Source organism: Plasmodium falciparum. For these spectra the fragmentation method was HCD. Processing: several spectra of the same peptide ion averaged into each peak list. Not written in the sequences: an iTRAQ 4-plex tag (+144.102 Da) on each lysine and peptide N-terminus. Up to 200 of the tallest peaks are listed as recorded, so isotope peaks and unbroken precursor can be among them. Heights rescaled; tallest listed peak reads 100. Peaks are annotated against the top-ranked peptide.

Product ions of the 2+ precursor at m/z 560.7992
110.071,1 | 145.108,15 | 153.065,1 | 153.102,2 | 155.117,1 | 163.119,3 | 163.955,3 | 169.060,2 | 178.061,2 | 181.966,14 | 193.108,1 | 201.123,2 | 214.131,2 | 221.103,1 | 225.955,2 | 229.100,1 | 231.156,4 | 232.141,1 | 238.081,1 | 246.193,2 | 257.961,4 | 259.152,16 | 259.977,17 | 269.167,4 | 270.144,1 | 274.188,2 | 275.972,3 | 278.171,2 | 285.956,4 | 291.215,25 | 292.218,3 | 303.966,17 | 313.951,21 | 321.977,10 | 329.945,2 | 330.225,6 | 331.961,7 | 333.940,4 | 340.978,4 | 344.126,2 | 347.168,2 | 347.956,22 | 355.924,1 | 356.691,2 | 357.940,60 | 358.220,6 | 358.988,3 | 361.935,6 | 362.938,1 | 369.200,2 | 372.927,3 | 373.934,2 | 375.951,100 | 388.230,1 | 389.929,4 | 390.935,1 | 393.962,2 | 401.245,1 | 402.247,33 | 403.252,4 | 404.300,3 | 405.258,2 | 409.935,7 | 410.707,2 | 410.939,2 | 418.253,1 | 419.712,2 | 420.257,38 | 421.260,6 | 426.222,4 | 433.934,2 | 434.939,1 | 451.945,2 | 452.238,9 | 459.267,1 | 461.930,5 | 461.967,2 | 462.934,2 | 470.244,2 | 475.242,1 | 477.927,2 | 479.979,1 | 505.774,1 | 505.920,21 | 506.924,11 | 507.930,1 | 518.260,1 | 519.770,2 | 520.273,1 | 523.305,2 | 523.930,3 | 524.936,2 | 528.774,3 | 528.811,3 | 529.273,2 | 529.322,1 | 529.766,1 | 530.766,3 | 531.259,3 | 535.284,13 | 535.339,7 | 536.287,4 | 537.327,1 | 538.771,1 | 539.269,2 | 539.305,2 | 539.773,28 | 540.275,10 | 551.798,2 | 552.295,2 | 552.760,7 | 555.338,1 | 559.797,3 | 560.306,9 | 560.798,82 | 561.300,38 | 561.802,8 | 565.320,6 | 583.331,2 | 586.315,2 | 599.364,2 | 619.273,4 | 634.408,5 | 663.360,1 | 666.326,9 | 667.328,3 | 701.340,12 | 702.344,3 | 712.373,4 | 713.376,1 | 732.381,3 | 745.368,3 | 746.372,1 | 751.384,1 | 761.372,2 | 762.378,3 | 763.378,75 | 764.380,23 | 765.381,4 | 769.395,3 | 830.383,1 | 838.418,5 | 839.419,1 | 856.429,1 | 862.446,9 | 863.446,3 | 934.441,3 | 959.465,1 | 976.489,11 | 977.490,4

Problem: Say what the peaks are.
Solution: 145.11 is cleaved tag, 231.16 is a1, 259.15 is b1, 274.19 is y1-NH3, 291.22 is y1, 292.22 is y1 iso1, 330.23 is a2, 344.13 is int PMD, 358.22 is b2, 402.25 is y2-H2O, 403.25 is y2-H2O iso1, 420.26 is y2, 421.26 is y2 iso1, 518.26 is y3-NH3, 535.28 is y3, 536.29 is y3 iso1, 551.80 is precursor-H2O^2+, 552.30 is precursor-H2O^2+ iso1, 560.80 is precursor^2+, 561.30 is precursor^2+ iso1, 561.80 is precursor^2+ iso2, 586.32 is b4, 666.33 is y4, 667.33 is y4 iso1, 701.34 is b5, 702.34 is b5 iso1, 745.37 is y5-H2O, 746.37 is y5-H2O iso1, 763.38 is y5, 764.38 is y5 iso1, 765.38 is y5 iso2, 830.38 is b6, 862.45 is y6, 863.45 is y6 iso1

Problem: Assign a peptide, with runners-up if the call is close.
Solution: {"NVPMDEK": "99%"}

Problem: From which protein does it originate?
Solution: Putative cell division cycle ATPase (PF07_0047, P46468), residues 266 to 272.

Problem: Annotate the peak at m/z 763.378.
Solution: At m/z 763.378: y5, corresponding to the last 5 residues (PMDEK), charge 1+.

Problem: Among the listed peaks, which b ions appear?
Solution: b1, b2, b4, b5 and b6.